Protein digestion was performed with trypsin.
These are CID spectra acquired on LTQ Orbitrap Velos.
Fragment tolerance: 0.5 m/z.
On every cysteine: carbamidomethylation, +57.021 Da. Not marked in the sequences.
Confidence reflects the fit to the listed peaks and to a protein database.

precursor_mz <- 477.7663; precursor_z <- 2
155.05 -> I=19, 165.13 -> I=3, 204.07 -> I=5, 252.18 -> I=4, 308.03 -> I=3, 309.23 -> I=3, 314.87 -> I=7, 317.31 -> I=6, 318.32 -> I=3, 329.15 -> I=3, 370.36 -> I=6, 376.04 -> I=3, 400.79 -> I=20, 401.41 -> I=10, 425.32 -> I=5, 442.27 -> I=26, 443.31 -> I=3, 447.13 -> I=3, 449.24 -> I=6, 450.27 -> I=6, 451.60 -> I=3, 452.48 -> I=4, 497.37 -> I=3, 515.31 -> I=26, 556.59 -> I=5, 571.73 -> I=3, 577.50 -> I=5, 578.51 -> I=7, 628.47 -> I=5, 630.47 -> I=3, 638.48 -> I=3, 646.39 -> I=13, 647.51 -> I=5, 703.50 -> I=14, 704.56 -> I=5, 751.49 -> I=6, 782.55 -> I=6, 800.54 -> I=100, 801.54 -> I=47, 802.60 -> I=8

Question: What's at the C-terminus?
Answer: K, that is, lysine.

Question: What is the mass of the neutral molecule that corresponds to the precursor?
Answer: 953.518 Da, from (m/z − 1.00728) × 2.

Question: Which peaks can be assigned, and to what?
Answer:
b2: 155.05
y2: 204.07
b3: 252.18
b4: 309.23
y3: 317.31
y8^2+: 400.79
y6-H2O: 628.47
b7: 638.48
y6: 646.39
y6 iso1: 647.51
y7: 703.50
y7 iso1: 704.56
b8: 751.49
y8-H2O: 782.55
y8: 800.54
y8 iso1: 801.54

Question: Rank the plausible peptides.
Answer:
  GPPGSEIIGK (almost certain, 99%)

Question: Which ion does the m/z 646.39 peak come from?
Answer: The peak at m/z 646.39 is assigned to y6, which represents the last 6 residues (SEIIGK), charge 1+.

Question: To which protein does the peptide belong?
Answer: Carbohydrate-binding protein AWN (P26776), residues 83 to 92; the same sequence is also encoded elsewhere (other genes: 12).

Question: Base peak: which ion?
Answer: The signal at m/z 800.54 is annotated y8: the last 8 residues (PGSEIIGK), charge 1+.